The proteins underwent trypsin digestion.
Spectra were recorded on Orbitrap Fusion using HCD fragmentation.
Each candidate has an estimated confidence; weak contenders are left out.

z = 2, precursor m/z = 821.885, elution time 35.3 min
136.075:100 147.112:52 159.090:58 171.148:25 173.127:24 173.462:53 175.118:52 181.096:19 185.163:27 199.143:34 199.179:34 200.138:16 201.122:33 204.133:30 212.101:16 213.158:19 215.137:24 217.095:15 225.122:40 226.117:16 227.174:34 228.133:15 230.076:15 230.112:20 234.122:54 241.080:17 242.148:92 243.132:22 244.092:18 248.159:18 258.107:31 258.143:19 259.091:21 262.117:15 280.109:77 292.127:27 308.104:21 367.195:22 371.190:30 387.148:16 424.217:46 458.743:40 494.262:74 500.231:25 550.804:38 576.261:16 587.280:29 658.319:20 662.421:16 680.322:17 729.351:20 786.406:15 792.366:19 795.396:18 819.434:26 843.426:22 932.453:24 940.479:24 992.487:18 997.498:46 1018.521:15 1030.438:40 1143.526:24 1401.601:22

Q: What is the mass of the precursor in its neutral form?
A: 1641.755 Da, i.e. (m/z − 1.00728) × 2.

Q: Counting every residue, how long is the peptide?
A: The peptide has 15 residues.

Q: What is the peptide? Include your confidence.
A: IQEELGDAAQ(+0.98)YGYGK (0.90)

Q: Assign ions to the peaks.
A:
immonium Y 136.075
y1 147.112
y2 204.133
b2-NH3 225.122
b2 242.148
internal GDA 244.092
internal DAA 258.107
y3 367.195
b3 371.190
internal QEE 387.148
y4 424.217
b4 500.231
y5 587.280
y10 1030.438
y11 1143.526
y13 1401.601

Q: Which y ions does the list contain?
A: y1, y2, y3, y4, y5, y10, y11 and y13.

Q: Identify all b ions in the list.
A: b2, b3 and b4.

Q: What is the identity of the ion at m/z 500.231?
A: The peak at m/z 500.231 is b4: the first 4 residues (IQEE), charge 1+.

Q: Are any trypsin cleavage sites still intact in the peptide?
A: Missed sites: 0.